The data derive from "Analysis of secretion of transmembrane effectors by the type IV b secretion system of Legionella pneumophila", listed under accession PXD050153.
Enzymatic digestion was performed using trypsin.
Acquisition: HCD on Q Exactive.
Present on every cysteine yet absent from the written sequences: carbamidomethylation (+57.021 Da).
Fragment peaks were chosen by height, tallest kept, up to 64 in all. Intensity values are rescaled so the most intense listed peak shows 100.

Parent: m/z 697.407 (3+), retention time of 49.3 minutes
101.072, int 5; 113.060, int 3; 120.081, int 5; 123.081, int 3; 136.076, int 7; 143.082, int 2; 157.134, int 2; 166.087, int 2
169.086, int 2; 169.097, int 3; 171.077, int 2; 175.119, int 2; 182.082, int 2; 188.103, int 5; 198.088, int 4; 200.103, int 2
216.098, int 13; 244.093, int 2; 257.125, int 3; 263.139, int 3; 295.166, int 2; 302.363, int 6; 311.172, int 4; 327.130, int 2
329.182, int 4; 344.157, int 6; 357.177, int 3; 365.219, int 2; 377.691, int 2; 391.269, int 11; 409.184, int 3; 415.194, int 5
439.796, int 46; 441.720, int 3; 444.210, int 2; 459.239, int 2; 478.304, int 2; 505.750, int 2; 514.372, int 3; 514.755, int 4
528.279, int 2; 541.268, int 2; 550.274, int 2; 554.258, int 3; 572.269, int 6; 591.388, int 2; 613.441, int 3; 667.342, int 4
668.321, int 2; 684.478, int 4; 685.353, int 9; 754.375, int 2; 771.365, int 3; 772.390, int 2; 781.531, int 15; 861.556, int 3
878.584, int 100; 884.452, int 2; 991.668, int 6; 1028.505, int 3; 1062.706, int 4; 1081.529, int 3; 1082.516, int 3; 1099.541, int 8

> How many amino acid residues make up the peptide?
It has 19 residues.

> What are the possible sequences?
NTIDQISQQAIPPAVILLR (prob. 99%)

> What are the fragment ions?
101.072 imm. Q; 169.097 internal-PA; 175.119 y1; 188.103 a2; 198.088 b2-H2O; 200.103 internal-QA; 216.098 b2; 244.093 internal-DQ; 257.125 internal-QQ; 311.172 b3-H2O; 329.182 b3; 344.157 internal-SQQ; 357.177 internal-IDQ; 365.219 internal-PPAV; 391.269 y7²⁺; 415.194 internal-SQQA; 439.796 y8²⁺; 444.210 b4; 478.304 internal-PPAVI; 514.372 y4; 554.258 b5-H2O; 572.269 b5; 591.388 internal-PPAVIL; 613.441 y5; 667.342 b6-H2O; 668.321 b6-NH3; 684.478 y6; 685.353 b6; 754.375 b7-H2O; 772.390 b7; 781.531 y7; 861.556 y8-NH3; 878.584 y8; 991.668 y9; 1028.505 b9; 1062.706 y10; 1081.529 b10-H2O; 1082.516 b10-NH3; 1099.541 b10

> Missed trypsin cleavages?
Zero missed sites.

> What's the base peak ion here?
m/z 878.584, ion y8, the last 8 residues (PPAVILLR), charge 1+.